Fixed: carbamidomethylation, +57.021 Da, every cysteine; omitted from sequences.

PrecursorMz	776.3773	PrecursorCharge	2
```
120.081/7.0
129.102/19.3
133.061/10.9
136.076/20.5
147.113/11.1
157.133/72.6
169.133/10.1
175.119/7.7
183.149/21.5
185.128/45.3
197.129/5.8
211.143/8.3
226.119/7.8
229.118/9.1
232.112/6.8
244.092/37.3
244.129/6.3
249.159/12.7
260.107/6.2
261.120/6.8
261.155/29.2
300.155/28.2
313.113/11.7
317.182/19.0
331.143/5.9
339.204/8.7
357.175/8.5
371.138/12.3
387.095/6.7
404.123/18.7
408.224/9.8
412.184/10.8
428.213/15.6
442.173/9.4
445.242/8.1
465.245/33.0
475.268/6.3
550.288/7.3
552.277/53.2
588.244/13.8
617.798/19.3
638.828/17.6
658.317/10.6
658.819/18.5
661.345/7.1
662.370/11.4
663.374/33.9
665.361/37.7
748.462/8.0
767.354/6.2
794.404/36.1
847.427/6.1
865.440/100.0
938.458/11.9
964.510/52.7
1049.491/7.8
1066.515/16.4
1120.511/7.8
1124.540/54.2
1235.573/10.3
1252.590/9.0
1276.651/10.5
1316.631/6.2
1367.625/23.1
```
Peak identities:
120.081  imm. F
129.102  y1-18
147.113  y1
157.133  a2
185.128  b2
229.118  LD internal
232.112  CV-28 internal
244.092  DQ internal
244.129  y2-17
260.107  CV internal
261.155  y2
300.155  b3
331.143  CVA internal
357.175  LDQ internal
404.123  DQC internal
408.224  y3
428.213  b4
465.245  y4
552.277  y5
588.244  b5
617.798  y11-18^2+
665.361  y6
794.404  y7
847.427  y8-18
865.440  y8
964.510  y9
1124.540  y10
1235.573  y11-17
1252.590  y11
1367.625  y12
Putative peptide: ALDQCVAELSGFNK (99%)
Calculated monoisotopic mass: 1550.7399 Da
Cleavages seen: 12 of 13
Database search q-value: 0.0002
Organism: Psylliodes chrysocephalus
Neutral mass: 1550.740 Da

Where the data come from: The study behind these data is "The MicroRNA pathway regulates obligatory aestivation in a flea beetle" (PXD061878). Sample species: Psylliodes chrysocephalus. Sample conditions: material: whole body, adult females (pool of 4). Cleavage enzyme: trypsin. Fragment spectra were generated by HCD and measured on Q Exactive.